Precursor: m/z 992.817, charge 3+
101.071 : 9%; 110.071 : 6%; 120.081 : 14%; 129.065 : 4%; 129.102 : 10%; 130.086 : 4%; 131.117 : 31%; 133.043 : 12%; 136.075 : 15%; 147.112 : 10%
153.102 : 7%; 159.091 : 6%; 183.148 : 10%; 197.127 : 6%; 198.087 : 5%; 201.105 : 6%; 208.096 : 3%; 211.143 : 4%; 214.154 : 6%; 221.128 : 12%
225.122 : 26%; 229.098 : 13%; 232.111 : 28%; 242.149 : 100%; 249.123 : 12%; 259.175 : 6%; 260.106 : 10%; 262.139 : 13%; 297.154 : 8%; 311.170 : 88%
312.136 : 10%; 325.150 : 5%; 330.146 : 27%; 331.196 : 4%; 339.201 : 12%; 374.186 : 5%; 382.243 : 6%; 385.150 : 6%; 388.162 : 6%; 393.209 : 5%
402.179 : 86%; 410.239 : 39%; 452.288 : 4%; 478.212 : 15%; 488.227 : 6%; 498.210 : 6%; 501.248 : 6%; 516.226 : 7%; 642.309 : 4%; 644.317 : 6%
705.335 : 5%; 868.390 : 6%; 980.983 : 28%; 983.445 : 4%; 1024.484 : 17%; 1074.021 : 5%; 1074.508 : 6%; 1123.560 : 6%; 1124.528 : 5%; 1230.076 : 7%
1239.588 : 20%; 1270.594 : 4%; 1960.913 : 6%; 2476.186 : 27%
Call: IQC[Carbamidomethyl]VPMTWPIGTGQHFVGVYNISEDK
How sure: 90%
Close rivals: none found
PTMs: carbamidomethylation on C3; Chemical formula: C134H202N34O39S2; Calculated monoisotopic mass: 2975.4310 Da; Share of listed intensity explained: 64%; Cleavages seen: 12 of 25; Order not shown by the fragments: I1-Q2, P5-T7, P9-F16, G18-V19, N21-I22, S23-E24
Marked peaks: y1 (147.11), y2 (262.14), y4 (478.21), y6 (705.34), y7 (868.39), y9 (1024.48), y10 (1123.56), y18^2 (980.98), y19^2 (1074.02), y22 (2476.19), b2 (242.15), b3 (402.18), b4 (501.25), y1-H2O (129.10), y1-NH3 (130.09), y22-NH3^2 (1230.08), b2-NH3 (225.12), b3-NH3 (385.15), a2 (214.15), a3 (374.19), int PI-CO (183.15), int VP (197.13), int PM-CO (201.11), int PI (211.14), int PM (229.10), int C[Carbamidomethyl]V-CO (232.11), int C[Carbamidomethyl]V (260.11), int PMT-H2O (312.14), int PMT (330.15), int QC[Carbamidomethyl]V (388.16), int PMTW (516.23), immonium Q (101.07), immonium H (110.07), immonium F (120.08), immonium C(cam) (133.04), immonium Y (136.08), immonium W (159.09)

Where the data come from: Proteins were cut into peptides with trypsin. Tandem mass spectra were obtained on Q Exactive. Multiply charged fragments may be listed at their singly charged m/z, since the data were charge-deconvoluted.